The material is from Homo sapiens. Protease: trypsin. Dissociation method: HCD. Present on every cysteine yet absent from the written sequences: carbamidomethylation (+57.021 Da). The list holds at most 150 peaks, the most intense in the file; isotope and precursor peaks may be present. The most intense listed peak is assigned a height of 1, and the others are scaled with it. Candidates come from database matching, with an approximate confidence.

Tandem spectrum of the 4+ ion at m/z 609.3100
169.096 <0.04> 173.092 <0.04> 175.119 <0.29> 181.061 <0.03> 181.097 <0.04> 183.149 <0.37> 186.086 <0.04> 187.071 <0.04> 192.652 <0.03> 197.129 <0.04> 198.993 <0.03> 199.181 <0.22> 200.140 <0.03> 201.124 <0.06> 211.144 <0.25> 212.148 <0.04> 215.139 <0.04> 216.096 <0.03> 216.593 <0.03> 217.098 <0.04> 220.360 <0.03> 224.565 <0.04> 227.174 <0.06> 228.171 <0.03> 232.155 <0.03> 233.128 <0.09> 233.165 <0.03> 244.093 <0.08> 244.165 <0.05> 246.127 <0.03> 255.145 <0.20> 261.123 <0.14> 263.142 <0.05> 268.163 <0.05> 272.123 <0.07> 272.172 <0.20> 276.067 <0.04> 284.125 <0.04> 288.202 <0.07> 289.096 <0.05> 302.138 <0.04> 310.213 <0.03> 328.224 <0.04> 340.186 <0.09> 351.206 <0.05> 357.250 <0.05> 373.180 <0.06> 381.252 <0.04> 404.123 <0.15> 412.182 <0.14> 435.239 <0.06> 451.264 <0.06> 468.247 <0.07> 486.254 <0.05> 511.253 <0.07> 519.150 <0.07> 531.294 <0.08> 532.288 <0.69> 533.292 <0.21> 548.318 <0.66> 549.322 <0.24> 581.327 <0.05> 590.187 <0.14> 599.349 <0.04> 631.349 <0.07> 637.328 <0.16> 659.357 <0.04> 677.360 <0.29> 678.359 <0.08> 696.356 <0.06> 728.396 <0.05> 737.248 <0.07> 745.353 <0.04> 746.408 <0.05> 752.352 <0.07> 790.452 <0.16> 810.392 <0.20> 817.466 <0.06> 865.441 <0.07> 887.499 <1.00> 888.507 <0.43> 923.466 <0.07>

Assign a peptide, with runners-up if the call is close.
* LLTAEAFADCQDLVPLEPYLR, fairly confident, 90%

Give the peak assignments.
- y1, 175.119
- a2, 199.181
- b2, 227.174
- int. AEA, 272.123
- y2, 288.202
- b3-H2O, 310.213
- b3, 328.224
- int. PLE, 340.186
- b4-H2O, 381.252
- int. DCQ, 404.123
- y3, 451.264
- int. DCQD, 519.150
- y4-NH3, 531.294
- y4, 548.318
- y4 isotope, 549.322
- b6-H2O, 581.327
- y5-H2O, 659.357
- y5, 677.360
- y5 isotope, 678.359
- b7-H2O, 728.396
- b7, 746.408
- y6, 790.452
- y7, 887.499
- y7 isotope, 888.507

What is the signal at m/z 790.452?
That's y6 at m/z 790.452, in other words the last 6 residues (LEPYLR), charge 1+.

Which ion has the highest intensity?
The ion y7 accounts for m/z 887.499: the last 7 residues (PLEPYLR), charge 1+.

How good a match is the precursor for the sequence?
By calculation the m/z is 609.3135, which means an error of -5.8 ppm.